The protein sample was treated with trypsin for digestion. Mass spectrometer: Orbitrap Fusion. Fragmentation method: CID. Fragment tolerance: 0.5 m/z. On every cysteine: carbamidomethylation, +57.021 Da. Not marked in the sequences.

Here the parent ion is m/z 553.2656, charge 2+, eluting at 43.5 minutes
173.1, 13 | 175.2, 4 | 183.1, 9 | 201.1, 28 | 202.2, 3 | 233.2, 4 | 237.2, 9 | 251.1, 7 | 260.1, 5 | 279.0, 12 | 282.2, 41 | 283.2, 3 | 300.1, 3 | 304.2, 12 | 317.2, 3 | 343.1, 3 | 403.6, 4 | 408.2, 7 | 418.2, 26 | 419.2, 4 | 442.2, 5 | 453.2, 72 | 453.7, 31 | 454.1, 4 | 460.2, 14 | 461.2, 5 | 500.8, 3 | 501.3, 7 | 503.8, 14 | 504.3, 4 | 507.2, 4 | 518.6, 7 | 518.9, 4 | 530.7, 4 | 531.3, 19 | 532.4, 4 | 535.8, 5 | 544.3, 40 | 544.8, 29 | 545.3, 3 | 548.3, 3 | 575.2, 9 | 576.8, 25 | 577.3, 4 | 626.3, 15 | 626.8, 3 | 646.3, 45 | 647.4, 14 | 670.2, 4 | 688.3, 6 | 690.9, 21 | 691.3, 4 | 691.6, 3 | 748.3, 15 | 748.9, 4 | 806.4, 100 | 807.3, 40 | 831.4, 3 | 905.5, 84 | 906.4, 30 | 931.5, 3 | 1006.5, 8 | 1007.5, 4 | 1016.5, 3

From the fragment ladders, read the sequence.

The precursor at m/z 553.2656, charge 2+, has a neutral mass of 1104.517 Da.

The y ladder begins at 19.018 (water plus a proton) and is read from the C-terminus:
y1 175.2: +156.2 = R
y2 304.2: +129.0 = E
y3 418.2: +114.0 = N
y4 531.3: +113.1 = L/I
y5 646.3: +115.0 = D
y6 806.4: +160.1 = C(+57.02)
y7 905.5: +99.1 = V
y8 1006.5: +101.0 = T
Interval from the last y ion to the full peptide (MH+): 99.0 = V

b ions read from the N-terminal end; the starting point is a proton (1.007):
b2 201.1: +200.1 = a gap consistent with A + E, or L/I + S, or T + V
b3 300.1: +99.0 = V
b4 460.2: +160.1 = C(+57.02)
b5 575.2: +115.0 = D
b6 688.3: +113.1 = L/I
b8 931.5: +243.2 = a gap consistent with D + K/Q, or E + N, or G + W, or R + S
From the last b ion to the whole peptide (MH+ - H2O): 156.0 = R

The peptide VTVCDLNER is the match, with a theoretical mass of 1104.523 Da. The ladders do not distinguish L from I.

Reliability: very strong, 99%
Peak labels:
| m/z | ion |
|---|---|
| 173.1 | a2 |
| 175.2 | y1 |
| 183.1 | b2-H2O |
| 201.1 | b2 |
| 282.2 | b3-H2O |
| 300.1 | b3 |
| 304.2 | y2 |
| 418.2 | y3 |
| 419.2 | y3 iso1 |
| 442.2 | b4-H2O |
| 453.2 | y7²⁺ |
| 460.2 | b4 |
| 461.2 | b4 iso1 |
| 503.8 | y8²⁺ |
| 531.3 | y4 |
| 532.4 | y4 iso1 |
| 544.3 | prec-H2O²⁺ |
| 575.2 | b5 |
| 646.3 | y5 |
| 647.4 | y5 iso1 |
| 688.3 | b6 |
| 806.4 | y6 |
| 807.3 | y6 iso1 |
| 905.5 | y7 |
| 906.4 | y7 iso1 |
| 931.5 | b8 |
| 1006.5 | y8 |
| 1007.5 | y8 iso1 |